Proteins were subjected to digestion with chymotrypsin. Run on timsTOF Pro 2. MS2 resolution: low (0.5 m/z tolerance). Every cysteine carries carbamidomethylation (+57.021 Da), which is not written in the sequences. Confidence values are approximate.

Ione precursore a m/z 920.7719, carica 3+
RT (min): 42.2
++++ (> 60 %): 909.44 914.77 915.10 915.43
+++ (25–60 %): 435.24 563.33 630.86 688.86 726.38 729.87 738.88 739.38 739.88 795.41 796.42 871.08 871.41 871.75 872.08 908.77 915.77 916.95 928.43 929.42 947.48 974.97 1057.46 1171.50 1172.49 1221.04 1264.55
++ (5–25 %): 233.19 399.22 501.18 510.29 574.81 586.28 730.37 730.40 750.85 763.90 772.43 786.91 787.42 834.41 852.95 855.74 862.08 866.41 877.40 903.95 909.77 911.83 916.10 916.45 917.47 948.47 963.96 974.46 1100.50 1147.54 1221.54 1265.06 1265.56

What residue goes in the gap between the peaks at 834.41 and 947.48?
The gap equals 113.07 and corresponds to leucine or isoleucine (L/I), which has a residue mass of 113.08.

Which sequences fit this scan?
AKTAFDEAIAELDTLNEDSYKDSTL - high

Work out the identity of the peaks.
915.10 = precursor-18^3, 738.88 = b14^2, 563.33 = y5, 947.48 = b9, 871.75 = y15^2, 1171.50 = y10, 1264.55 = b23^2, 726.38 = y6, 435.24 = y4, 1221.04 = b22^2, 796.42 = y7-17, 795.41 = b15^2, 630.86 = b12^2, 1172.49 = y10+i, 729.87 = b14-18^2, 1057.46 = y9, 928.43 = y8, 948.47 = b9+i, 974.46 = b18^2, 834.41 = b8, 877.40 = b24^3, 750.85 = y13^2, 233.19 = y2, 963.96 = y17^2, 1147.54 = b11, 586.28 = y10^2

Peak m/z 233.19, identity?
m/z 233.19: y2, the last 2 residues (TL), charge 1+.